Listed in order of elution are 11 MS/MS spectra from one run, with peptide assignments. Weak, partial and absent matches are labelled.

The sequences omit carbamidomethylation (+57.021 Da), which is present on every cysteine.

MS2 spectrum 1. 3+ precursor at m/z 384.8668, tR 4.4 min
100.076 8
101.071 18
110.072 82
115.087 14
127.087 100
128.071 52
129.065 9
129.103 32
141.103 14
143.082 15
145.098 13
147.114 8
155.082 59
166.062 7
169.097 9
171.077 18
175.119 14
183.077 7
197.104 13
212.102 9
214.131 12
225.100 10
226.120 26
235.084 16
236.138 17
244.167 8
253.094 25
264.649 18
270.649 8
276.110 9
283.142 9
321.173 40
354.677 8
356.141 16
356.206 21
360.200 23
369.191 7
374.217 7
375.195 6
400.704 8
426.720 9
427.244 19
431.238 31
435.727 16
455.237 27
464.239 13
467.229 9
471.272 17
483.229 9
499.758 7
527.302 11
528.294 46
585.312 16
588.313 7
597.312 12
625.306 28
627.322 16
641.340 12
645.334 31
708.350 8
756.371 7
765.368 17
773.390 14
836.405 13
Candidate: SRGPGGPQPGSR
Match probability: 0.90
Protein: Protein bassoon (BSN, Q9UPA5) | Neutral mass: 1151.579 Da | Order taken from the database: S1-G3, P4-G5, P7-Q8, P9-S11
Fragment assignments: y6++ 321.173, b5 455.237, a5 427.244, immonium Q 101.071, y1 175.119, y6 641.340, y9++ 426.720, b8++ 369.191

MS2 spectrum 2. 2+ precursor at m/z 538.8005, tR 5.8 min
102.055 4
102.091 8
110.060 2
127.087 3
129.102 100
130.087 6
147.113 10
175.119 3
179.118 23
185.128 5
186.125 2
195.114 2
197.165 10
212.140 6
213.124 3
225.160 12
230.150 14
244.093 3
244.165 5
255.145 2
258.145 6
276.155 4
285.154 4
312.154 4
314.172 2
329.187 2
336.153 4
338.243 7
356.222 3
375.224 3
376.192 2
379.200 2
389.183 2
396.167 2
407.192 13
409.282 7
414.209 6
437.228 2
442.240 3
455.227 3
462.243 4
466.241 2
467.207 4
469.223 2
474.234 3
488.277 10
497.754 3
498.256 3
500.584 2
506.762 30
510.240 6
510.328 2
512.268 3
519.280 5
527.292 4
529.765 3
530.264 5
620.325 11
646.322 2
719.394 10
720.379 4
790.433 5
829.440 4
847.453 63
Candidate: TKGAVTGSVEK
Match probability: 0.99
Protein: Perilipin-2 (PLIN2, Q99541) | Neutral mass: 1075.586 Da | Order taken from the database: G7-S8
Fragment assignments: y1-H2O 129.102, y9 847.453, b2 230.150, y6 620.325, y1 147.113, y7 719.394, y10++ 488.277, y1-NH3 130.087, y2-H2O 258.145, b2-H2O 212.140, y5 519.280, y8 790.433, y2 276.155, immonium E 102.055, y9-H2O 829.440, b2-NH3 213.124, y3 375.224

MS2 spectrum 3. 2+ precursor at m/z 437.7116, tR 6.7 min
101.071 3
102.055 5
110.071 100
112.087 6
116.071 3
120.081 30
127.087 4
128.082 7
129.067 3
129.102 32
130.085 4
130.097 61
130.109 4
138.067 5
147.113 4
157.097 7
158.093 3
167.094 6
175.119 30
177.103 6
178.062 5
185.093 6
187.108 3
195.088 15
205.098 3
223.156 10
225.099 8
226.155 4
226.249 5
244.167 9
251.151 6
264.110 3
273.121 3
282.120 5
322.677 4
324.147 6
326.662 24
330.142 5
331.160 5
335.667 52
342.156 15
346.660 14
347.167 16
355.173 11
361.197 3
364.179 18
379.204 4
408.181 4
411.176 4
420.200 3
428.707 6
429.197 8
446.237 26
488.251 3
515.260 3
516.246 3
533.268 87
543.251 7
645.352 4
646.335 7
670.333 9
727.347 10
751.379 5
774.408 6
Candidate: FGHSVGDR
Match probability: 0.99
Protein: Inter-alpha-trypsin inhibitor heavy chain H4 (ITIH4, Q3T052) | Neutral mass: 873.409 Da | Order taken from the database: G6-D7
Fragment assignments: immonium H 110.071, y5 533.268, y6++ 335.667, VG-CO internal 129.102, y1 175.119, immonium F 120.081, y4 446.237, y6-H2O++ 326.662, y7++ 364.179, y3 347.167, b3 342.156, GH internal 195.088, y7-H2O++ 355.173, y7 727.347, y6 670.333, HS internal 225.099, prec-NH3++ 429.197, VG internal 157.097, GH-CO internal 167.094, prec-H2O++ 428.707, a2 177.103, b3-H2O 324.147, immonium R-NH3 112.087, GHS internal 282.120, y3-NH3 330.142, b4-H2O 411.176, y5-H2O 515.260, y1-NH3 158.093, SV internal 187.108, y5-NH3 516.246, b2 205.098, GHS-H2O internal 264.110, y2-NH3 273.121

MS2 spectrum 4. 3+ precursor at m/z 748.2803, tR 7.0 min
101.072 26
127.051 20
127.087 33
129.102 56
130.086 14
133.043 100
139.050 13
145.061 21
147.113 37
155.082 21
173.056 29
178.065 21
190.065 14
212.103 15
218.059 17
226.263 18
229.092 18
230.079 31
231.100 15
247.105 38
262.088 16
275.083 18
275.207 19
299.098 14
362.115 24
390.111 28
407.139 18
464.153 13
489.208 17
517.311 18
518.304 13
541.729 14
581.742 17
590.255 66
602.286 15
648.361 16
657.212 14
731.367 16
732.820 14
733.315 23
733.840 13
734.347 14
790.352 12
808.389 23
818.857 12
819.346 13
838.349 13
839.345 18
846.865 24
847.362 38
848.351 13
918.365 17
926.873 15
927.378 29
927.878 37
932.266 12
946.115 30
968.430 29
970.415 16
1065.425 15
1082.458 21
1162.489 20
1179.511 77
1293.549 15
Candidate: DGGCCGGDGNNPNCCMNQKK
Match probability: 0.90
Protein: Xanthine dehydrogenase/oxidase (XDH, P47989) | Neutral mass: 2241.819 Da | Order taken from the database: D1-G2, G6-D8, G9-N10, N17-Q18
Fragment assignments: immonium C(cam) 133.043, y9 1179.511, y9++ 590.255, y1-H2O 129.102, y15++ 847.362, y1 147.113, y16++ isotope 927.878, b3 230.079, y7 968.430, y16++ 927.378, b2 173.056, b4 390.111, immonium Q 101.072, a4 362.115, y12++ isotope 733.315, y6 808.389, a2 145.061, y8 1082.458, y9-NH3 1162.489, y2 275.207, y4 517.311, NC internal 275.083, y16-H2O++ 918.365, y9-NH3++ 581.742, GC internal 218.059, y5 648.361, NP internal 212.103, y10 1293.549, y8-NH3 1065.425, y1-NH3 130.086, GC-CO internal 190.065, y12++ 732.820, y8++ 541.729, y15-H2O++ 838.349, b10-H2O 932.266

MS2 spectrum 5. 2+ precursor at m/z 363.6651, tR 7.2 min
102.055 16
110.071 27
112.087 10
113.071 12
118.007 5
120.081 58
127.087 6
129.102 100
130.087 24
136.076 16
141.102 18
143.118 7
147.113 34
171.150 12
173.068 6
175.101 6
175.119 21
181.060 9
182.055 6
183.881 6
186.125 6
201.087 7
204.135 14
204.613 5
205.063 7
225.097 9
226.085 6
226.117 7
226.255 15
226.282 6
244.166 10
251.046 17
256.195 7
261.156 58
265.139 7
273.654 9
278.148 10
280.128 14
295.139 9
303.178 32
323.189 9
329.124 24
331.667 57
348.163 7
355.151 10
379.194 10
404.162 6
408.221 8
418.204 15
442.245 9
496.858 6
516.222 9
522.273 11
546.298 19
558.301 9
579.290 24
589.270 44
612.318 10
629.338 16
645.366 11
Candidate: M[+15.9949]GGGFGGK
Match probability: 0.99
Protein: Xanthine dehydrogenase/oxidase (XDH, P47989) | Neutral mass: 725.316 Da | Order taken from the database: none
Fragment assignments: y1-H2O 129.102, immonium F 120.081, y3 261.156, prec-CH4SO++ 331.667, y1 147.113, y1-NH3 130.087, y7 579.290, y2 204.135, y6 522.273, prec-NH3++ 355.151, b7-CH4SO 516.222, y4 408.221, b2 205.063, y2-H2O 186.125, y4++ 204.613

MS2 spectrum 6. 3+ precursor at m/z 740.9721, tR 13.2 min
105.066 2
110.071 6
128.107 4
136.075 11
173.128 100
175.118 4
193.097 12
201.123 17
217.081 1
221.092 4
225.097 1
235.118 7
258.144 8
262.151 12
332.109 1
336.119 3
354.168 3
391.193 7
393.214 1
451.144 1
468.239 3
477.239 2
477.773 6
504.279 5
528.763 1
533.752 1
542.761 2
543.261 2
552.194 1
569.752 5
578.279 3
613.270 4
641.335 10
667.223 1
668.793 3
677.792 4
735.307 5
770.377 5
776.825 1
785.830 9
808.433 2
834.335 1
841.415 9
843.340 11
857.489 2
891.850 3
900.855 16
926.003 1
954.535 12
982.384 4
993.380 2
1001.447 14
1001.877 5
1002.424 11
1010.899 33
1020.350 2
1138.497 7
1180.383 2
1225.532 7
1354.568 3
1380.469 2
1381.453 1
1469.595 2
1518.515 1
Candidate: SIGYDDTDESHCAEHIESR
Match probability: 0.99
Protein: Perilipin-2 (PLIN2, Q99541) | Neutral mass: 2219.894 Da | Order taken from the database: S1-I2
Fragment assignments: a2 173.128, y17++ 1010.899, b2 201.123, y15++ 900.855, y8 1001.447, GY-CO internal 193.097, y2 262.151, immonium Y 136.075, y14++ 843.340, y5 641.335, y13++ 785.830, y7 841.415, b3 258.144, y9 1138.497, y10 1225.532, y3 391.193, immonium H 110.071, y4 504.279, y9++ 569.752, y6 770.377, y12++ 735.307, GY internal 221.092, y11++ 677.792, y16++ 982.384, y1 175.118, y10++ 613.270, y15-H2O++ 891.850, y11-H2O++ 668.793, GYD internal 336.119, y11 1354.568, y12 1469.595, GYDD internal 451.144, y14-H2O++ 834.335, DDT internal 332.109, y13-H2O++ 776.825, DT internal 217.081, SH internal 225.097

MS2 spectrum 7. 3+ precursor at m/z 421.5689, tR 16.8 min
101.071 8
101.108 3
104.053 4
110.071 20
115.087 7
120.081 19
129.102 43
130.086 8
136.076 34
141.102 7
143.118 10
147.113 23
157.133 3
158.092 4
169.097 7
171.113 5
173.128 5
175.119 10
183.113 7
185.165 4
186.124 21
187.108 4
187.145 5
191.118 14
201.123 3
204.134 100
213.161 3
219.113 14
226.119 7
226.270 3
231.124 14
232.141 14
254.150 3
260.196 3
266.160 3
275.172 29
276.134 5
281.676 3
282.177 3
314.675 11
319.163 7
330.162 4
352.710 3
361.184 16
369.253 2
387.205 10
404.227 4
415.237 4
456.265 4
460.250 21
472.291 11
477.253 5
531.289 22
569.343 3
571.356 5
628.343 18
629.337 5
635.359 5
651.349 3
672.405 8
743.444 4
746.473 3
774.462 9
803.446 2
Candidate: MKVLYPAVEGR
Match probability: 0.75
Other contenders: MKVIYPAVEGR [0.25]
The I/L forms fit the peaks equally well.
Neutral mass: 1261.685 Da
Fragment assignments (best match): immonium Y 136.076, y5 531.289, y4 460.250, y6 628.343, y3 361.184, y2 232.141, y6++ 314.675, b4 472.291, y7-H2O++ 387.205, y1 175.119, b5 635.359, y1-NH3 158.092, immonium M 104.053, immonium K 101.108, b7 803.446

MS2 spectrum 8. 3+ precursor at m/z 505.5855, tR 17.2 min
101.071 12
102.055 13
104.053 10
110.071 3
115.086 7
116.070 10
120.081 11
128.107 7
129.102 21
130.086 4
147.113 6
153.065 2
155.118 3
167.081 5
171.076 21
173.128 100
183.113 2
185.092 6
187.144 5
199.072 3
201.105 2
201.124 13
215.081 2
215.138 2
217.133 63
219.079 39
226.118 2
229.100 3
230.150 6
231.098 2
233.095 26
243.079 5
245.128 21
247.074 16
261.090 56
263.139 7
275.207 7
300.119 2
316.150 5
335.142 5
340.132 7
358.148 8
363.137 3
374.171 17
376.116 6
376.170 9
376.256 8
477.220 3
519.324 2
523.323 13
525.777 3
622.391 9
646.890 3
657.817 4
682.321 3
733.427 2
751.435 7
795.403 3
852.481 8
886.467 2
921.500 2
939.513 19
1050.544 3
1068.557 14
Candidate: TVDMESTEVFTKK
Match probability: 0.99
Protein: Alpha-S2-casein (CSN1S2, P02663) | Neutral mass: 1513.735 Da | Order taken from the database: T1-V2
Fragment assignments: a2 173.128, y1-H2O 129.102, y8 939.513, y9 1068.557, b2 201.124, immonium E 102.055, y4 523.323, immonium F 120.081, immonium M 104.053, y5 622.391, y3 376.256, y7 852.481, y6 751.435, y2 275.207, y1 147.113, DME internal 376.116, b3 316.150, y11++ 657.817, y1-NH3 130.086, y9-H2O 1050.544, y9-H2O++ 525.777, y8-H2O 921.500, y6-H2O 733.427, b2-H2O 183.113

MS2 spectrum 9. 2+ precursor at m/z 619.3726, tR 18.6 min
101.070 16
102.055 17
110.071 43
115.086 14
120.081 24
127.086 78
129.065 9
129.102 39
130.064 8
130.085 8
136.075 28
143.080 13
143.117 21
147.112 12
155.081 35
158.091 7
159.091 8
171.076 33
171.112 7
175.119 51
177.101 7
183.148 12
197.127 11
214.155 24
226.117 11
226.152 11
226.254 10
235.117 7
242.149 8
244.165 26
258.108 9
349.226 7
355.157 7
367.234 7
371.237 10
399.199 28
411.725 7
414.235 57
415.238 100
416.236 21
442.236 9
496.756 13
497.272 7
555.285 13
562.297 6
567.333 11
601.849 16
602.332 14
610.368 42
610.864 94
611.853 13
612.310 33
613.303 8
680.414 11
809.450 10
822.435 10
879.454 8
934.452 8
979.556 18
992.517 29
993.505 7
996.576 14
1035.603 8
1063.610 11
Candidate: QLGLELGRPVR
Match probability: 0.90
Protein: Collagen alpha-2(XI) chain (COL11A2, P13942) | Neutral mass: 1236.731 Da | Order taken from the database: Q1-L2, G3-E5, L6-R8, P9-V10
Fragment assignments: prec-NH3++ 610.864, y1 175.119, prec-H2O++ 610.368, a2 214.155, y9-NH3 979.556, immonium E 102.055, a1 101.070, y9 996.576, y5-NH3 567.333, y6-NH3 680.414, b10 1063.610, y3 371.237, y7-NH3 809.450, b2 242.149, y6++ 349.226, y1-NH3 158.091

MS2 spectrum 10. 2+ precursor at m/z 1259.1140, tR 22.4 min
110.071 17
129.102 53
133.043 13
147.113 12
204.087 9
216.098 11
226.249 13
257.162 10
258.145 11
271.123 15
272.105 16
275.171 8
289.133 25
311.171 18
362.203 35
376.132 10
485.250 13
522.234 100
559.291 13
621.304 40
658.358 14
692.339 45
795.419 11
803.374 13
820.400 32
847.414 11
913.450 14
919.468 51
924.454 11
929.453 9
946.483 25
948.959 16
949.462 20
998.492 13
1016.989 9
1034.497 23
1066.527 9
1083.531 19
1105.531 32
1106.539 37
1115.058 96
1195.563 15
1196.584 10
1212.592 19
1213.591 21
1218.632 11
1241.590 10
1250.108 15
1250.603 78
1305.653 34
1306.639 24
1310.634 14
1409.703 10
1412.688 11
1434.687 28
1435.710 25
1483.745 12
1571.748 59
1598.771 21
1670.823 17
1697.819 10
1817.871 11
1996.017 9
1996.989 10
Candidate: CKPVNTFVHESLADVQAVCSQK
Match probability: 0.99
Protein: Ribonuclease pancreatic (RNASE1, P61823) | Neutral mass: 2516.213 Da | Order taken from the database: C1-K2, N5-T6
Fragment assignments: y4 522.234, y20++ 1115.058, prec-NH3++ 1250.603, y14 1571.748, y1-H2O 129.102, y8 919.468, y6 692.339, y5 621.304, y20-NH3++ 1106.539, y3 362.203, y12 1305.653, y7 820.400, y10 1105.531, y13 1434.687, b8 946.483, b2 289.133, y9 1034.497, b14 1598.771, b10 isotope 1213.591, b17++ isotope 949.462, b10 1212.592, b9 1083.531, PVN internal 311.171, immonium H 110.071, y15 1670.823, b2-NH3 272.105, b17++ 948.959, b10-NH3 1195.563, prec-H2O++ 1250.108, b2-H2O 271.123, b16++ 913.450, PVNTFV internal 658.358, b4 485.250, PVNTF internal 559.291, b18++ 998.492, y7-NH3 803.374, a1 133.043, b13 1483.745, y1 147.113, y2-NH3 258.145, b7 847.414, NT internal 216.098, b12 1412.688, y16 1817.871, y11 1218.632, b15 1697.819, y2-H2O 257.162, CSQ internal 376.132, b8-NH3 929.453, y19++ 1066.527, b18 1996.017, y18++ 1016.989, y2 275.171

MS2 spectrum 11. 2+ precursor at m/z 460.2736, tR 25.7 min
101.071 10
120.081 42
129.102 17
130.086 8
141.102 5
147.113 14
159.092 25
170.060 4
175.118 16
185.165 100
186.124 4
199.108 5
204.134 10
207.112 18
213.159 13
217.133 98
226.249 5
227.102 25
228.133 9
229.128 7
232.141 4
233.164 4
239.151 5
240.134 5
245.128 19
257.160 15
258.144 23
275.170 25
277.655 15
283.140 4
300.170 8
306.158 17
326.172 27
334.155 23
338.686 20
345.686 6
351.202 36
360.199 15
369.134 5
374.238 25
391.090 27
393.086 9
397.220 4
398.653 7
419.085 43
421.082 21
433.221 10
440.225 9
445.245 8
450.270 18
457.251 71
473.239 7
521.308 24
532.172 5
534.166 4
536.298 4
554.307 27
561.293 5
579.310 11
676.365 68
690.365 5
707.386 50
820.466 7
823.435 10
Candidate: VIWFVQK
Match probability: 0.99
Protein: Semaphorin-3E (SEMA3E, O15041) | Neutral mass: 918.533 Da | Order taken from the database: none
Fragment assignments: a2 185.165, y5 707.386, immonium F 120.081, y2 275.170, immonium W 159.092, y3 374.238, y4 521.308, y2-NH3 258.144, y1-H2O 129.102, y2-H2O 257.160, y1 147.113, b2 213.159, immonium Q 101.071, WFV internal 433.221, y1-NH3 130.086, y6 820.466, y5-NH3++ 345.686, y5-NH3 690.365

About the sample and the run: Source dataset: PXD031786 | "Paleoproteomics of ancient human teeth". Organism of origin: Homo sapiens. Metaproteomes of ancient human teeth from historic sites were characterised by shotgun proteomics to identify human and microbial proteins and their origins. Several teeth were each analysed as multiple sub-samples, using an iterative database search strategy. Sample conditions: material: ancient tooth. Proteins were proteolysed with trypsin. Measured on Orbitrap Exploris 480.